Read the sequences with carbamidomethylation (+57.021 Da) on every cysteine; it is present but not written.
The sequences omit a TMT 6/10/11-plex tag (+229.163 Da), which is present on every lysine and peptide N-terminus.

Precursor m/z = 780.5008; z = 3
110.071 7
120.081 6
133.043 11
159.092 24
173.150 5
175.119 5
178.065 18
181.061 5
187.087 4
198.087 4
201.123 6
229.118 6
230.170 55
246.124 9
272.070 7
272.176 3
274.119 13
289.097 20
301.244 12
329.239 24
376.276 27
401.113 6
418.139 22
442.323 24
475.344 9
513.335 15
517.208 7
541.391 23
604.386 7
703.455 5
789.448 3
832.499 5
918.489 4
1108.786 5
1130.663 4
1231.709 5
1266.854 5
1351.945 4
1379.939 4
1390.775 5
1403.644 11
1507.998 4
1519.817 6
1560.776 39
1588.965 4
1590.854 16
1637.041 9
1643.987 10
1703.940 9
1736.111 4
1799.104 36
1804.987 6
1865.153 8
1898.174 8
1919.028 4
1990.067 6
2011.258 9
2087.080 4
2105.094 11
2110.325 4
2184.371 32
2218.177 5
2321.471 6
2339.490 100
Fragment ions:
y1 +K 376.276
y2 +V 475.344
y3 +E 604.386
y4 +V 703.455
y5 +E 832.499
y8 +GLQ 1130.663
y9 +T 1231.709
y10 +K 1588.965
y12 +PL 1799.104
y13 +V 1898.174
y14 +I 2011.258
b1 +V 329.239
b2 +I 442.323
b3 +V 541.391
b6 +PLK 1108.786
b8 +TG 1266.854
b9 +L 1379.939
b10 +Q 1507.998
b11 +E 1637.041
b12 +V 1736.111
b13 +E 1865.153
a1 301.244
a9 1351.945
prec 2339.490
cleaved tag 230.170
What it could be:
* VIVPLKTGLQEVEVK - confident
Mass error: -0.1 ppm; Share of listed intensity explained: 51%; Protein's organism: Homo sapiens; Specificity: one end was not made by the enzyme; Stretches of unproven order: P4-L5

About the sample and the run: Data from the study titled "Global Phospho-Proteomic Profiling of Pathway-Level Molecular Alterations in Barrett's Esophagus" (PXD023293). Sample from Homo sapiens. Sample details: material: esophageal biopsy; multiplexed: Barrett's esophagus, paired adjacent normal and non-Barrett's control biopsies. Protein cleavage by trypsin. Analysis was carried out on Q Exactive HF-X. Peaks come from MaxQuant's processed lists, in which most multiply charged fragments are given as 1+.